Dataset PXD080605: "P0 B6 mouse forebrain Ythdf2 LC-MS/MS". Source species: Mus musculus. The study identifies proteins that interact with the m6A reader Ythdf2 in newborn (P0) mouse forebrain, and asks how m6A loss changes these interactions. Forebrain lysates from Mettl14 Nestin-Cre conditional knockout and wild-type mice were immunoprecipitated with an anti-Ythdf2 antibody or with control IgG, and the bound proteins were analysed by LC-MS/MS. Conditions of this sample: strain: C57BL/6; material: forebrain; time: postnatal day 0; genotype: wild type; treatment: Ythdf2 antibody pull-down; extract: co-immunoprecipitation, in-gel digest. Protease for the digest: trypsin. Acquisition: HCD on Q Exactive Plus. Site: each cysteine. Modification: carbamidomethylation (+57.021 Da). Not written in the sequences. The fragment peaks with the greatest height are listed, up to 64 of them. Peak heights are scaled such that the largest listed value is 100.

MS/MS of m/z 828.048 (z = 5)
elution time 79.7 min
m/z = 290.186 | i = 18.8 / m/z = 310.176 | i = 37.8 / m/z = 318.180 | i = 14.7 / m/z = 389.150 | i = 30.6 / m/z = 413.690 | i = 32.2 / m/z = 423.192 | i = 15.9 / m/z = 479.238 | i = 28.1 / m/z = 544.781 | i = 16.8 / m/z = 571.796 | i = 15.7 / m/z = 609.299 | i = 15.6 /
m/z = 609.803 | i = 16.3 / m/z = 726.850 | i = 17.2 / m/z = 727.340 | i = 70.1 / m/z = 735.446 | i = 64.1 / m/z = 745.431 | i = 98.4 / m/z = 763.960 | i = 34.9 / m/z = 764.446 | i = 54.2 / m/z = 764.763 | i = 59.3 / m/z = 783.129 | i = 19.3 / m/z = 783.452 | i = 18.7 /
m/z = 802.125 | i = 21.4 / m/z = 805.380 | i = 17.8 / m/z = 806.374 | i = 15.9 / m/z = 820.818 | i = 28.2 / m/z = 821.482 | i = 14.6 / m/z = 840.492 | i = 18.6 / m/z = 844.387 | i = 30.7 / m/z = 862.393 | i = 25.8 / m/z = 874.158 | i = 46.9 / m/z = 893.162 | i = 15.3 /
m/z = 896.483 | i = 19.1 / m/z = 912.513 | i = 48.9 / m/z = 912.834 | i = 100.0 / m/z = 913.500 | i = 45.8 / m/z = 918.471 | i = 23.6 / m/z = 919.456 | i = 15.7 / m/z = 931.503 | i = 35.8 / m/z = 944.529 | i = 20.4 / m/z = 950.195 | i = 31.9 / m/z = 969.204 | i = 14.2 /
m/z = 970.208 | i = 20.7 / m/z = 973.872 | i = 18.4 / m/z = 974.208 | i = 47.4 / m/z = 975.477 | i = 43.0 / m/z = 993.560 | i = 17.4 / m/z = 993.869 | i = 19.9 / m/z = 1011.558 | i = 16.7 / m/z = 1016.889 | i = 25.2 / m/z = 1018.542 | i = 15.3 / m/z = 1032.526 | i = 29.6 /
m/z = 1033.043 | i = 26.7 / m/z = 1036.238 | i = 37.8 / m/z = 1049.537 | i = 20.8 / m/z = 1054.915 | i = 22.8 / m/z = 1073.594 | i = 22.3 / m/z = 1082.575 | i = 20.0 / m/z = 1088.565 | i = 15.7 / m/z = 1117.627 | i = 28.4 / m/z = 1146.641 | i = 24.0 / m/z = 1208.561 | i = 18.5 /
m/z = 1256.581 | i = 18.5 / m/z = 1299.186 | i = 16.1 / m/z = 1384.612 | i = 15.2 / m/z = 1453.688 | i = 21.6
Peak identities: no ion series assigned
Assignment: no peptide assigned
Observed mass: 4135.204 Da